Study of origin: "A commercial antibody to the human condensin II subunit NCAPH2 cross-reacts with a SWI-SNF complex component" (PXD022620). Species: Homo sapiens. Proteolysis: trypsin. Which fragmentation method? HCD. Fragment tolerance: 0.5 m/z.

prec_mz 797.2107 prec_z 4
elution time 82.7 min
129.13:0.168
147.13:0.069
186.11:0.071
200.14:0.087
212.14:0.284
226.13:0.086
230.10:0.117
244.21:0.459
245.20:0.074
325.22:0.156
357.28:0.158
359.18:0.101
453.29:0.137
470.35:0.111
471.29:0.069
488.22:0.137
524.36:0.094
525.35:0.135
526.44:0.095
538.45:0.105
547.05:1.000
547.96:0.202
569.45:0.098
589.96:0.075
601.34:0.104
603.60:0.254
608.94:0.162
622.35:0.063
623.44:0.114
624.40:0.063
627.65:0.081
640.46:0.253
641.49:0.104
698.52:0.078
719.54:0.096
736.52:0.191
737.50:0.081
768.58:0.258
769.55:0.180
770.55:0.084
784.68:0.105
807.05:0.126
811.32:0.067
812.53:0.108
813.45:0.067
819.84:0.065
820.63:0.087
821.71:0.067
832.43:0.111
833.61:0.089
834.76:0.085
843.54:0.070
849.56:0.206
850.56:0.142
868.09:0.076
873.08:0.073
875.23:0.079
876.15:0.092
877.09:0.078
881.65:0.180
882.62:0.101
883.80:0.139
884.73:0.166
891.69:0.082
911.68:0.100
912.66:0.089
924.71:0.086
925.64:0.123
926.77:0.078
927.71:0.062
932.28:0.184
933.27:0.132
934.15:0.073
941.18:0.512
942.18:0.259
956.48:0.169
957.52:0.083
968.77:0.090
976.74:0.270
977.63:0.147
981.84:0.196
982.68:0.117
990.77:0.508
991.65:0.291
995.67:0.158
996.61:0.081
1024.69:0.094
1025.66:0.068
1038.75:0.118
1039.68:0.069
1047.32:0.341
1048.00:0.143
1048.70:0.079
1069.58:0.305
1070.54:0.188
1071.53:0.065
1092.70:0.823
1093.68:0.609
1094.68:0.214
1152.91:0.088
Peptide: NDEELNKLLGKVTIAQGGVLPN(+0.98)IQAVLLPK (confidence 0.45); alternatively NDEELNKLLGKVTIAQ(+0.98)GGVLPNIQAVLLPK (confidence 0.15); alternatively NDEELNKLLGKVTIAQGGVLPNIQ(+0.98)AVLLPK (confidence 0.15); alternatively NDEELNKLLGKVTIAQGGVLPNIQAVLLPK picked at isotope +1 (confidence 0.10)
Measured neutral mass: 3184.814 Da
Annotation (best match):
m/z 147.13: y1
m/z 244.21: y2
m/z 357.28: y3
m/z 470.35: y4
m/z 569.45: y5
m/z 640.46: y6
m/z 768.58: y7
m/z 881.65: y8
m/z 996.61: y9
m/z 1093.68: y10
m/z 230.10: b2
m/z 359.18: b3
m/z 488.22: b4
m/z 601.34: b5
m/z 843.54: b7
m/z 956.48: b8
m/z 1069.58: b9
m/z 784.68: b14++
m/z 819.84: b15++
m/z 547.05: b15+++
m/z 941.18: b18++
m/z 990.77: b19++
m/z 1047.32: b20++
m/z 129.13: y1-H2O
m/z 226.13: y2-H2O
m/z 453.29: y4-NH3
m/z 623.44: y6-NH3
m/z 212.14: b2-H2O
m/z 641.49: y6 M+1
m/z 882.62: y8 M+1
m/z 957.52: b8 M+1
m/z 1070.54: b9 M+1
m/z 1094.68: y10 M+1